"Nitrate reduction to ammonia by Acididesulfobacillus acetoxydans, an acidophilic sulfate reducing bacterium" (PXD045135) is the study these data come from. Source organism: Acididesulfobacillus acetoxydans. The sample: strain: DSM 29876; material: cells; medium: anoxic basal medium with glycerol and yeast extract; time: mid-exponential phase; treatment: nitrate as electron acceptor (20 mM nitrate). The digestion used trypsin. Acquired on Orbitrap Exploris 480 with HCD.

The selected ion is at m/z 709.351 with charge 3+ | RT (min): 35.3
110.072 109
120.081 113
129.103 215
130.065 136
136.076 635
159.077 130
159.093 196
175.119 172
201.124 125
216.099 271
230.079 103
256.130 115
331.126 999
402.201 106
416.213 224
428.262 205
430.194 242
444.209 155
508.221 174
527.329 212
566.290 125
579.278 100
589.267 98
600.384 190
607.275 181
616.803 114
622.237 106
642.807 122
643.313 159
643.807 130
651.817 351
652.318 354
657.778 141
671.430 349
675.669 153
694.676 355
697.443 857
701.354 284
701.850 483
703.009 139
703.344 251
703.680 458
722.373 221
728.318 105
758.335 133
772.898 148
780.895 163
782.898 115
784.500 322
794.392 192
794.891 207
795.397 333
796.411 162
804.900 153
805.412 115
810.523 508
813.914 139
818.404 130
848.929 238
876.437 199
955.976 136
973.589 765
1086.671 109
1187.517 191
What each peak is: {"y_1": 175.119, "b_2": 216.099, "b_3": 331.126, "a_4": 402.201, "b_4": 430.194, "y_5": 600.384, "y_6": 671.430, "y_20³⁺": 675.669, "parent-H2O³⁺": 703.344, "parent-NH3³⁺": 703.680, "y_7": 784.500, "y_16-NH3²⁺": 804.900, "y_17²⁺": 848.929, "y_19²⁺": 955.976}
Hits:
* TNDVAGDGTTTATVLAQAIIR with a calcium ion in place of two protons (+37.947 Da) (unlocalised) | low, 40%